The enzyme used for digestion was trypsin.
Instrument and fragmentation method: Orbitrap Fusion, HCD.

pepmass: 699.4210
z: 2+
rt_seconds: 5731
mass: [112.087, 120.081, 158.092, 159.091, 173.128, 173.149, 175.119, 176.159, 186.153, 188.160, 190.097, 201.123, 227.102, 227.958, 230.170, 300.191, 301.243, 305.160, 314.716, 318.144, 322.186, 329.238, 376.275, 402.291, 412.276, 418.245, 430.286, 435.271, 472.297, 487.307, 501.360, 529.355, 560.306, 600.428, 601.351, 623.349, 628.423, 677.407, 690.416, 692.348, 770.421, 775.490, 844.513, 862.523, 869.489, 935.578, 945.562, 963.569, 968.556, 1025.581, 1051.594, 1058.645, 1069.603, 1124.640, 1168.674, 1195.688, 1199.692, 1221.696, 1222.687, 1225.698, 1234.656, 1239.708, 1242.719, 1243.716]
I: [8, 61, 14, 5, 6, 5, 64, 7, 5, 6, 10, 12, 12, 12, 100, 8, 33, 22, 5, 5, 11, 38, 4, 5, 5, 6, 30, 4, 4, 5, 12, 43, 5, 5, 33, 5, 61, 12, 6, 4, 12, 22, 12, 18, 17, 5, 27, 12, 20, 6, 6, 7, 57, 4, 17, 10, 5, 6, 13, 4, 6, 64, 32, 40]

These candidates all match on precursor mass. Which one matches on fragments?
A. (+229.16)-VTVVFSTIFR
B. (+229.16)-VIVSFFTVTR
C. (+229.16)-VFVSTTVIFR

A. How many b and y ions match? 15 for A, 7 for B and 6 for C.

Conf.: confident, 99%
Fragment annotation: 112.087 [imm. R-NH3]; 120.081 [imm. F]; 158.092 [y1-NH3]; 173.128 [int TV-CO]; 175.119 [y1]; 201.123 [int TV]; 230.170 [whole tag]; 300.191 [int TVV]; 301.243 [a1]; 305.160 [y2-NH3]; 322.186 [y2]; 329.238 [b1]; 402.291 [a2]; 412.276 [b2-H2O]; 418.245 [y3-NH3]; 430.286 [b2]; 435.271 [y3]; 501.360 [a3]; 529.355 [b3]; 600.428 [a4]; 623.349 [y5]; 628.423 [b4]; 690.416 [p-H2O++]; 770.421 [y6]; 775.490 [b5]; 844.513 [b6-H2O]; 862.523 [b6]; 869.489 [y7]; 935.578 [a7]; 945.562 [b7-H2O]; 963.569 [b7]; 968.556 [y8]; 1051.594 [y9-H2O]; 1058.645 [b8-H2O]; 1069.603 [y9]